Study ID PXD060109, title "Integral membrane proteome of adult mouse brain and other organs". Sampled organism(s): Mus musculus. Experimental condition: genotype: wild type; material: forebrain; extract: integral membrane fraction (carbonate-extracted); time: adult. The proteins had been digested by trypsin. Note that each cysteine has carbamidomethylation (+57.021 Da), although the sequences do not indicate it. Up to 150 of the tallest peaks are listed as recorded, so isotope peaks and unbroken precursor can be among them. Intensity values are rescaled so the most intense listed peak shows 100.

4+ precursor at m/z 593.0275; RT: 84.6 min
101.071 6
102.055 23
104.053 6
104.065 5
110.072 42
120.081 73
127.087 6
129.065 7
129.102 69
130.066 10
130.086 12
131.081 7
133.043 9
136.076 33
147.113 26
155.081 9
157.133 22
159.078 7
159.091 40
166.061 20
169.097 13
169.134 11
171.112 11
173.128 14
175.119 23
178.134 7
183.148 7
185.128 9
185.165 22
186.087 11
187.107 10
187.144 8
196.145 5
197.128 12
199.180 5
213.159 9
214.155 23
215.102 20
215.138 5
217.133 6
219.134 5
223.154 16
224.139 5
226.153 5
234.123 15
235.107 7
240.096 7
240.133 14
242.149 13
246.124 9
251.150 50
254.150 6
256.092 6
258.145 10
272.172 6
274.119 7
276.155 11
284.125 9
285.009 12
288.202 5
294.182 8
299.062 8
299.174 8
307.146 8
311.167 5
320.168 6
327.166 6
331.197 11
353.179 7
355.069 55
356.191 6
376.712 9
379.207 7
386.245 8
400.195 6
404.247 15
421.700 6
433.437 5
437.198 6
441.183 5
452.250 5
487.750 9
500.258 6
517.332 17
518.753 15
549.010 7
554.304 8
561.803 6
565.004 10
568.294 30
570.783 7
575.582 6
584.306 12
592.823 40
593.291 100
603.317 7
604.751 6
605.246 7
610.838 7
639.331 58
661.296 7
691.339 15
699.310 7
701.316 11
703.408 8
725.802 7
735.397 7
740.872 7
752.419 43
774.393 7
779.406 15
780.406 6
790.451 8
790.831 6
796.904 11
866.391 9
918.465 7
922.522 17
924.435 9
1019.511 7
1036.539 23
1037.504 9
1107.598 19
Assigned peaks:
m/z 147.113: y1 +K
m/z 276.155: y2 +E
m/z 404.247: y3 +K
m/z 517.332: y4 +I
m/z 703.408: y5 +W
m/z 790.451: y6 +S
m/z 251.150: b2 +LH
m/z 379.207: b3 +Q
m/z 661.296: b10++
m/z 441.183: b10+++
m/z 725.802: b11++ +E
m/z 129.102: y1-H2O
m/z 130.086: y1-NH3
m/z 258.145: y2-H2O
m/z 130.066: y2-NH3++
m/z 386.245: y3-H2O
m/z 223.154: a2
m/z 101.071: imm. Q
m/z 102.055: imm. E
m/z 104.053: imm. M
m/z 110.072: imm. H
m/z 120.081: imm. F
m/z 159.091: imm. W
First choice: LHQFFRDM(+15.99)DDEESWIKEK
Match probability: 0.99
Alternatives: none
Modifications: oxidation on M8
Chemical formula: C105H153N27O34S
Matched intensity: 28%
From protein: Spectrin alpha chain, non-erythrocytic 1 (Sptan1, P16546)
Measured neutral mass: 2368.081 Da
Residues whose order the peaks leave open: L1-H2, F4-D10
Likely also present: VDSANALANGLIAGGHAAR/3 at m/z 593.32, with y1 175.119, b2 215.102, y6 568.294, y7 639.331, y8 752.419, y10 922.522, y12 1107.598